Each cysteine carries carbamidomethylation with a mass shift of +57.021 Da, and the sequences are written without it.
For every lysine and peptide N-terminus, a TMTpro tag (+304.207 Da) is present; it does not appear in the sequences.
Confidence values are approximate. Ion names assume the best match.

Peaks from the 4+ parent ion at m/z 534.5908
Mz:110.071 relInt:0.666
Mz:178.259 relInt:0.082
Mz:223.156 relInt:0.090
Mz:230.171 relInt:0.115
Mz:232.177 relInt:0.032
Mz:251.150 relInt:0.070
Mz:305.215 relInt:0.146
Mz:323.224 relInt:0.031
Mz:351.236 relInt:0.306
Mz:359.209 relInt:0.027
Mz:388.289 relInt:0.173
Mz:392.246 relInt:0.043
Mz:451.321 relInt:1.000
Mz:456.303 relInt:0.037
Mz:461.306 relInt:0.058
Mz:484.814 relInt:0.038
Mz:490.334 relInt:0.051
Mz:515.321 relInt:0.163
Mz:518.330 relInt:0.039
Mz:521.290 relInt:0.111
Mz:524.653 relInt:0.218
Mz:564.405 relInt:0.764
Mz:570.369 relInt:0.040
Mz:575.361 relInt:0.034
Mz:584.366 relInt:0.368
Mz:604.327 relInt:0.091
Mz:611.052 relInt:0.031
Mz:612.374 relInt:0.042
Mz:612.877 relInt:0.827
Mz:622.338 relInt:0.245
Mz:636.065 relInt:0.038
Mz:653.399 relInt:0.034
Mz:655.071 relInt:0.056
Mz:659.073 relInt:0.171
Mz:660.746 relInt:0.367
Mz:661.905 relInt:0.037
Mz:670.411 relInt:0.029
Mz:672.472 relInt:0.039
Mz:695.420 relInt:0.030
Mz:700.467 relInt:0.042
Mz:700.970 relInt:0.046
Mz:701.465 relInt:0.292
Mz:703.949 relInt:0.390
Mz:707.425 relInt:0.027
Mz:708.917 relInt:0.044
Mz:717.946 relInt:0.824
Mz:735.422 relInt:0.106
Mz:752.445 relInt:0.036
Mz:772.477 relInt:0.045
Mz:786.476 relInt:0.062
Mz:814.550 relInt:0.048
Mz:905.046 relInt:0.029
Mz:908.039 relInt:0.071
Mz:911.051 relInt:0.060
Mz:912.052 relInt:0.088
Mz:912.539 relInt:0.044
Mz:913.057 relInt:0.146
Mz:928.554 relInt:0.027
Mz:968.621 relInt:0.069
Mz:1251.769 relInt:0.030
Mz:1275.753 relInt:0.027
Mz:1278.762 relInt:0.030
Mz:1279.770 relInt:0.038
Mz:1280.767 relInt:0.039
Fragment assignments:
ion	m/z
immonium H	110.071
internal LH-CO	223.156
internal LH	251.150
whole tag	305.215
y(3)++	351.236
b(1)	392.246
y(1)	451.321
y(5)++	456.303
y(6)++	484.814
internal KG	490.334
b(2)	521.290
b(9)+++	524.653
y(2)	564.405
b(5)-H2O++	575.361
b(5)++	584.366
b(3)-H2O	604.327
b(6)++	612.877
b(3)	622.338
internal IKGP	700.467
y(7)++	700.970
y(3)	701.465
a(4)	707.425
b(8)++	717.946
b(4)	735.422
b(9)++	786.476
y(4)	814.550
y(6)	968.621
Best hit: SETIKGPLHIK (0.99)
Modified residues: only the fixed ones
Monoisotopic mass: 2134.3296 Da
Precursor error: +2.1 ppm
Bonds covered: 10 of 10
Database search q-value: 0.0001
Measured neutral mass: 2134.334 Da

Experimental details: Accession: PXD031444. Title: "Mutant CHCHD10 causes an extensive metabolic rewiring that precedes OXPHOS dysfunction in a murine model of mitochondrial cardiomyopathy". Taxonomy: Mus musculus. Recorded for this sample: material: heart. Protease: trypsin. Fragment spectra were generated by HCD and measured on Orbitrap Fusion Lumos.